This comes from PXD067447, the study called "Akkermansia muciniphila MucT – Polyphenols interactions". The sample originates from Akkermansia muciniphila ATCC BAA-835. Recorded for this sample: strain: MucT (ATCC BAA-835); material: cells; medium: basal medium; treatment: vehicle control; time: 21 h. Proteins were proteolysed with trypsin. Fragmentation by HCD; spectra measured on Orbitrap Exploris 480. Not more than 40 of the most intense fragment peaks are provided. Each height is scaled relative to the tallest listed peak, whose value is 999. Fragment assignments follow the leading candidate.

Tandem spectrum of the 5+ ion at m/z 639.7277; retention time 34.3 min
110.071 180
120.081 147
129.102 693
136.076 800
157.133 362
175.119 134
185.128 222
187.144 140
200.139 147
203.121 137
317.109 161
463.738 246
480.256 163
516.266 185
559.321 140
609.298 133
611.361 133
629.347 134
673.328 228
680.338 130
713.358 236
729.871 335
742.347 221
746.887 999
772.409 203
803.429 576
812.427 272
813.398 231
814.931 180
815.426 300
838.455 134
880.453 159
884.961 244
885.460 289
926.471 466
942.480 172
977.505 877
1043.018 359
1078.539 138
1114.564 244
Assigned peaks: y1 +R (175.119), y4 +AFS (480.256), y5 +E (609.298), y6 +A (680.338), y8 +SL (880.453), y9 +P (977.505), y10 +H (1114.564), y14^2 (746.887), y15^2 +L (803.429), y16^2 +Y (884.961), y17^2 +D (942.480), y19^2 +SN (1043.018), y20^2 +A (1078.539), b2 +LA (185.128), b7 (713.358), b8 +V (812.427), b9 +N (926.471), b9^2 (463.738), a2 (157.133), internal SND (317.109), Imm-H (110.071), Imm-F (120.081), Imm-Y (136.076), y16^2 13C (885.460)
Suggested sequence: LADGREAVNLASNDYLGLAHHPSLAEAFSR (0.99)
Mods: none
Cleavages seen: 17 of 29
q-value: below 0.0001
From protein: 8-amino-7-oxononanoate synthase (Amuc_1393, B2UKU4)
Position in protein: 33-62
Organism: Akkermansia muciniphila
Observed mass: 3193.602 Da